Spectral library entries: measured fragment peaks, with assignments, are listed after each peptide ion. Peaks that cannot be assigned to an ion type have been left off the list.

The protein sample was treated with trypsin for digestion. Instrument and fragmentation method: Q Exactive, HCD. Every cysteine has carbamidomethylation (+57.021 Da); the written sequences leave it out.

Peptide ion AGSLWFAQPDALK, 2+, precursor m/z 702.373
101.072=17 = a2
120.081=49 = imm F
129.103=48 = y1-H2O
130.087=18 = y1-NH3
147.113=28 = y1
159.092=59 = imm W
260.198=10 = y2
284.125=37 = int PDA
311.172=23 = b4-H2O
331.234=20 = y3
397.207=18 = int PDAL
543.315=100 = y5
653.363=12 = y6-H2O
654.347=22 = y6-NH3
742.411=39 = y7
889.480=39 = y8
1075.559=32 = y9
P(correct): 99%

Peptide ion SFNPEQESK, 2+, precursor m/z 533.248
84.045=15 = imm E-H2O
84.082=25 = imm K-NH3
87.056=33 = imm N
101.072=12 = imm Q
102.056=12 = imm E
120.081=31 = imm F
129.103=39 = y1-H2O
130.087=14 = y1-NH3
147.113=24 = y1
207.113=100 = a2
234.145=12 = y2
235.108=17 = b2
345.177=5 = y3-H2O
355.162=9 = int PEQ
359.174=6 = y6++
473.236=6 = y4-H2O
474.219=9 = y4-NH3
484.205=5 = int PEQE
491.246=9 = y4
620.291=6 = y5
717.343=33 = y6
831.387=8 = y7
P(correct): 99%

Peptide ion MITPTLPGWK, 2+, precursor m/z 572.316
84.082=28 = imm K-NH3
86.097=100 = imm L/I
104.053=19 = imm M
129.103=37 = y1-H2O
130.087=8 = y1-NH3
147.113=16 = y1
159.092=10 = imm W
171.113=6 = int TP-CO
181.097=5 = int TP-H2O
197.129=4 = int IT-H2O
199.108=7 = int TP
215.139=9 = int IT
217.137=77 = a2
245.132=20 = b2
333.193=7 = y2
341.162=9 = int PGW
346.180=4 = b3
399.730=12 = y7++
413.240=3 = int ITPT
487.267=54 = y4
600.350=6 = y5
701.403=6 = y6
798.452=15 = y7
899.499=6 = y8
P(correct): 99%